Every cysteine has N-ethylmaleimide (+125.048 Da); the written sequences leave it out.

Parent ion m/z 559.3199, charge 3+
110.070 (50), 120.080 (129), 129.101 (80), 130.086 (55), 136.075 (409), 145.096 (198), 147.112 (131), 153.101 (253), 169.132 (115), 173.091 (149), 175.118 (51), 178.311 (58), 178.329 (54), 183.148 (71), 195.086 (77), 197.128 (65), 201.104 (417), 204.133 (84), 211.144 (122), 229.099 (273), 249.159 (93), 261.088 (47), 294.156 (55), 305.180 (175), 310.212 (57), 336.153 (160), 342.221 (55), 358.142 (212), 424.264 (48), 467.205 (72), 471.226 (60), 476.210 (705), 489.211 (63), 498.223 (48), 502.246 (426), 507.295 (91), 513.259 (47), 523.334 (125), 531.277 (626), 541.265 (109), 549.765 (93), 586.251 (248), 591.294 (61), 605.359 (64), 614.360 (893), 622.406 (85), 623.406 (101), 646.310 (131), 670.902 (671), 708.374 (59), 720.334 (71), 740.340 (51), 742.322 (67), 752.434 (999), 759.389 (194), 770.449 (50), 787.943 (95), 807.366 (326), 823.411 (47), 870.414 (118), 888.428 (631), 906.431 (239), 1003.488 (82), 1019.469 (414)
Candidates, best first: {"TAYLLTSRPTAVNLR": "99%"}
Elemental formula: C74H126N22O22 | Calculated mass: 1674.9417 Da | Intensity explained: 31% | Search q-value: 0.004 | Measured neutral mass: 1674.938 Da | Residues whose order the peaks leave open: T1-A2, L5-T6, S7-R8, P9-L14
Fragment ions: y1 +R at 175.118; y7 at 770.449; y9^2 +SR at 507.295; y11^2 +LT at 614.360; y12^2 +L at 670.902; y13^2 +Y at 752.434; b2 +TA at 173.091; b3 +Y at 336.153; y11-H2O^2 at 605.359; a2 at 145.096; imm Y at 136.075

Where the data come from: The study covers Yarrowia lipolytica and Rhodotorula toruloides. Sample details: strain: IFO0880; material: cells; method: label-free data-dependent acquisition, Orbitrap Fusion Lumos. For digestion, trypsin was used. The fragmentation method was HCD.